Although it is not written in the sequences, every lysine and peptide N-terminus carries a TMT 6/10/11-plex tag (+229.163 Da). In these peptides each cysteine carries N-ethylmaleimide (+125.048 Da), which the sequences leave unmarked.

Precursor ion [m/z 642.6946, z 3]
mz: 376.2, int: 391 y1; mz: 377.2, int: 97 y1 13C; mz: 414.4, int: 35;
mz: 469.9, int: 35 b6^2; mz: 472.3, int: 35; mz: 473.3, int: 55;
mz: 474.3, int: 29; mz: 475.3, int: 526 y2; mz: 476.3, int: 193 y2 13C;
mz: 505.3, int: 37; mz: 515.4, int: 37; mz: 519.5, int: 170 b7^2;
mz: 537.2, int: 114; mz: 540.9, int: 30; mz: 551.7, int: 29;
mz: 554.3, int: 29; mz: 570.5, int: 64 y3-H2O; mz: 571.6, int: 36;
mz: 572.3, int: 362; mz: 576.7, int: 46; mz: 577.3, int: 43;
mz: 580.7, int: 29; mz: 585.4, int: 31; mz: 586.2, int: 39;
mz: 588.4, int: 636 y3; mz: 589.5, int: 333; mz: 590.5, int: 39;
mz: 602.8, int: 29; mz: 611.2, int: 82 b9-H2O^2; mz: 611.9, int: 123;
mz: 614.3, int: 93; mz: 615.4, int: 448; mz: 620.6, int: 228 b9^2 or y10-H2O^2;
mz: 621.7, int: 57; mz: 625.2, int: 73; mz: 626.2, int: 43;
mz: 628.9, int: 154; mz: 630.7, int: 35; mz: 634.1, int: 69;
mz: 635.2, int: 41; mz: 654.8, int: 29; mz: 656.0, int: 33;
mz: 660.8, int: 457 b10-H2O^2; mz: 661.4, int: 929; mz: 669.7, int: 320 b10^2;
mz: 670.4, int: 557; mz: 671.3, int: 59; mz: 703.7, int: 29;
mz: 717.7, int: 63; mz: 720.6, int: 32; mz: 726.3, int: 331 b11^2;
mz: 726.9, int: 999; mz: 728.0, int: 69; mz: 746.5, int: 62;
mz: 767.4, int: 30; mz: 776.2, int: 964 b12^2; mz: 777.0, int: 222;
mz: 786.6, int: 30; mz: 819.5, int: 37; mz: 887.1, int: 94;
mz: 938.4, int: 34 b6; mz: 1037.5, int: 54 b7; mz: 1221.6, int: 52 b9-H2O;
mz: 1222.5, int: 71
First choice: YEFPDGVDSVIVK (0.99)
Modified residues: only the fixed ones | Calculated monoisotopic mass: 1925.0552 Da | Backbone bonds with an ion: 5 of 12 | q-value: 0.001 | Source protein: SID1 transmembrane family member 2 (Sidt2, Q8CIF6) | Species: Mus musculus | Observed mass: 1925.062 Da | Order not fixed by the main ion series: Y1-G6, D8-V10

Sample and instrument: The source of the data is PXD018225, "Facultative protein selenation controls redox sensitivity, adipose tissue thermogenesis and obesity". The sample under study is from Mus musculus. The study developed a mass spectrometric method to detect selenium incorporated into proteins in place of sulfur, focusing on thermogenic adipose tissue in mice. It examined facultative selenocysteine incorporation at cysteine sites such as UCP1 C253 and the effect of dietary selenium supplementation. Protease used: trypsin. MS2 spectra: CID, acquired on LTQ Orbitrap Velos. MS2 resolution: low (0.5 m/z tolerance).